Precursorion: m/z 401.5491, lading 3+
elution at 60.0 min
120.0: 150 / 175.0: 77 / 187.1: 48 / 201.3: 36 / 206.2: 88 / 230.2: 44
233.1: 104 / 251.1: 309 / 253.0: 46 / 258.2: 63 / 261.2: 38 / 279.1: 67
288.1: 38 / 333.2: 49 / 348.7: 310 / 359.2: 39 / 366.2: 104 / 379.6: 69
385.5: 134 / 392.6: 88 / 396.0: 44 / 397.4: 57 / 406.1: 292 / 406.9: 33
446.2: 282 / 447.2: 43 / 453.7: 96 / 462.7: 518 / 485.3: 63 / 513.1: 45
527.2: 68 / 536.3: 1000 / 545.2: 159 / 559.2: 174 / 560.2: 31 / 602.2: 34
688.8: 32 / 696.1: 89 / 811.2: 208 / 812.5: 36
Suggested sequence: MFIDHLSALR
Conf.: 99%
Alternatives: -
Modifications: none; Chemical formula: C54H87N15O14S; Backbone bonds with an ion: 9 of 9; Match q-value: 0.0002; Precursor neutral mass: 1201.625 Da; Stretches of unproven order: none
Labelled peaks:
- 120.0: imm F
- 175.0: y1
- 233.1: y6^3
- 251.1: a2
- 279.1: b2
- 288.1: y2
- 348.7: y6^2
- 359.2: y3
- 406.1: y7^2
- 446.2: y4
- 447.2: y4 13C
- 453.7: y8-18^2
- 462.7: y8^2
- 527.2: y9-18^2
- 536.3: y9^2
- 559.2: y5
- 560.2: y5 13C
- 696.1: y6
- 811.2: y7

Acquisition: Digestion: trypsin. The instrument was Orbitrap Fusion Lumos, and the fragmentation method was HCD. MS2 resolution: low (0.5 m/z tolerance).